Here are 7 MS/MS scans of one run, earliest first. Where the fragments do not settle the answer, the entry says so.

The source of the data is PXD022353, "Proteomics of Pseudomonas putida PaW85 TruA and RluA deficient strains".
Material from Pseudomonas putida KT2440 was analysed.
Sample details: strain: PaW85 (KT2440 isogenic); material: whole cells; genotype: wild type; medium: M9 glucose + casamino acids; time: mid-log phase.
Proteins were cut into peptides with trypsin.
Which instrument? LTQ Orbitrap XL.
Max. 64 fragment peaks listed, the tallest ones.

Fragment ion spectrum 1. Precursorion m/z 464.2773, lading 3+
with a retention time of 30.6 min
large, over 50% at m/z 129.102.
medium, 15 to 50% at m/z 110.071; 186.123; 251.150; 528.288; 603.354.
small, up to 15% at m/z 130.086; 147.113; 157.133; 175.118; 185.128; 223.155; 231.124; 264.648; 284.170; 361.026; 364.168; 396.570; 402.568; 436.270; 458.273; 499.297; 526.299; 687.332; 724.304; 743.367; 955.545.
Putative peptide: GKHIITSKIEHK (weak); GKHLITSKIEHK (weak)
Peak identities under the best match: 110.071 immonium H, 129.102 y1-H2O, 130.086 y1-NH3, 147.113 y1, 186.123 b2, 284.170 y2, 402.568 y10 3+, 436.270 b4, 458.273 precursor-H2O 3+, 526.299 y4, 603.354 y10 2+, 955.545 y8

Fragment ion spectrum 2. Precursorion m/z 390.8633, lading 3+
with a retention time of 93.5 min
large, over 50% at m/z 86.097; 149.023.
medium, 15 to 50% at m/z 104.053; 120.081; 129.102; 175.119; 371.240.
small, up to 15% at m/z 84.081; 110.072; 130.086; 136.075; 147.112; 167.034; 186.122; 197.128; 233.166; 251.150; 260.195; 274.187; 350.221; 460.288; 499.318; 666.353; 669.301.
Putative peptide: THLMDAMPVR (strong)
Molecular formula: C49H83N15O14S2
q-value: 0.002
Protein match: Fumarate hydratase class II (fumC-I, Q88PA6)
Taxon: Pseudomonas putida
Peak identities: 86.097 immonium L/I, 104.053 immonium M, 110.072 immonium H, 175.119 y1, 186.122 y3 2+, 197.128 int. PV, 251.150 int. HL, 274.187 y2, 371.240 y3, 669.301 b6

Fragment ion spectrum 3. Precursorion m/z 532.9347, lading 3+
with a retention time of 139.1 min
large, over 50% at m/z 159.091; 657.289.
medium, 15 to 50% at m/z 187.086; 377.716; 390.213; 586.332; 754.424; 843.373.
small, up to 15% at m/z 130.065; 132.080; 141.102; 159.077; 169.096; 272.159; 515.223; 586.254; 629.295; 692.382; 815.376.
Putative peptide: QRDDAAWPAPVWGK (strong)
Molecular formula: C73H105N21O20
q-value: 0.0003
Protein match: HIT domain-containing protein (PP_1207, Q88NK0)
Taxon: Pseudomonas putida
Peak identities: 141.102 int. PA-CO, 159.091 immonium W, 169.096 int. PA, 377.716 y7 2+, 390.213 y3, 515.223 b4, 586.254 b5, 586.332 y5, 629.295 a6, 657.289 b6, 754.424 y7, 815.376 a7, 843.373 b7

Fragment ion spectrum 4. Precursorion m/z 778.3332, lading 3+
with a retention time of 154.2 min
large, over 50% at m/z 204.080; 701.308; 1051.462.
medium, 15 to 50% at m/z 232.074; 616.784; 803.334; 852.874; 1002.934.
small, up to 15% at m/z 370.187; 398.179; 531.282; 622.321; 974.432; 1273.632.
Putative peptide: C[+57.0215]APGGWVEEDGEEDADRWVR (strong)
Molecular formula: C98H141N29O36S
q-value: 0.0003
Protein match: Uncharacterized protein (PP_1523, Q88MP7)
Taxon: Pseudomonas putida
Peak identities: 204.080 a2, 232.074 b2, 398.179 int. PGGW, 616.784 y10 2+, 701.308 y18 3+, 803.334 y13 2+, 852.874 y14 2+, 974.432 y16 2+, 1002.934 y17 2+, 1051.462 y18 2+

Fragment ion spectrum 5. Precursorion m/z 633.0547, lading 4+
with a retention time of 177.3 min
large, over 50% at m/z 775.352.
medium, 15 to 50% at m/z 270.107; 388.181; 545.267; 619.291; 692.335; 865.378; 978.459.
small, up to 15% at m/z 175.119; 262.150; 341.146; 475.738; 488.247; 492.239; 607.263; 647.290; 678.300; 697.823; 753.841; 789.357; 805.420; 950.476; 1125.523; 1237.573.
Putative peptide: GSHPFHEVAFQPGDAFLFGPESR (strong)
Molecular formula: C117H161N31O33
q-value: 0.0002
Protein match: tRNA (cytidine(34)-2'-O)-methyltransferase (trmL, Q88CX8)
Taxon: Pseudomonas putida
Peak identities: 175.119 y1, 262.150 y2, 270.107 int. PGD, 341.146 int. PGDA, 488.247 y4, 545.267 y5, 619.291 b11 2+, 692.335 y6, 753.841 b14 2+, 789.357 b15 2+, 805.420 y7, 1125.523 b21-H2O 2+, 1237.573 b11
Probably mixed in: AAQIDHDNLFPADMWR (3+), giving 492.239 y3, 607.263 y4, 678.300 y5, 775.352 y6, 865.378 b8, 978.459 b9

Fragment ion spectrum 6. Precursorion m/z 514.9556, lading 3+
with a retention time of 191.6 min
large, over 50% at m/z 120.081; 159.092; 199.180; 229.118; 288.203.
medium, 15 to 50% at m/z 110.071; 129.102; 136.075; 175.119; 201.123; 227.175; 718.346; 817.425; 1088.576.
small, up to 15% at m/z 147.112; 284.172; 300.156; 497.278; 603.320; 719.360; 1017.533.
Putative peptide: LIVEASIVDAFTHK (very strong)
Molecular formula: C71H115N17O21
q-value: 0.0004
Protein match: NAD+-dependent succinate semialdehyde dehydrogenase (sad-II, Q88I50)
Taxon: Pseudomonas putida
Peak identities: 110.071 immonium H, 120.081 immonium F, 129.102 y1-H2O, 147.112 y1, 199.180 a2, 201.123 int. SI, 227.175 b2, 229.118 int. VE, 284.172 y2, 300.156 int. VEA, 603.320 y5, 718.346 y6, 817.425 y7, 1017.533 y9, 1088.576 y10

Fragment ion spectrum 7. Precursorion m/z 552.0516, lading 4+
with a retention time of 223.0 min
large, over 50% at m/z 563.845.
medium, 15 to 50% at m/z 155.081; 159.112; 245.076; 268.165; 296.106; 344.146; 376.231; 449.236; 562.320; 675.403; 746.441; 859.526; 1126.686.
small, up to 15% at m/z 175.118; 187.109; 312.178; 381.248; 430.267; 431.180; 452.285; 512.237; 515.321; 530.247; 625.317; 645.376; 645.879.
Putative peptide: SVDEVLLC[+57.0215]YPGILAIIHHR (very strong)
Molecular formula: C100H161N27O27S
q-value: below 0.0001
Protein match: serine O-acetyltransferase (PP_0228, Q88RA5)
Taxon: Pseudomonas putida
Peak identities: 155.081 int. PG, 159.112 a2, 175.118 y1, 187.109 b2, 245.076 int. DE, 268.165 int. PGI, 312.178 y2, 344.146 int. VDE, 376.231 y10 3+, 381.248 int. PGIL, 430.267 y7 2+, 431.180 b4, 449.236 y3, 452.285 int. PGILA, 512.237 b5-H2O, 515.321 y9 2+, 530.247 b5, 562.320 y4, 563.845 y10 2+, 625.317 b6-H2O, 645.376 y11 2+, 675.403 y5, 746.441 y6, 859.526 y7, 1126.686 y10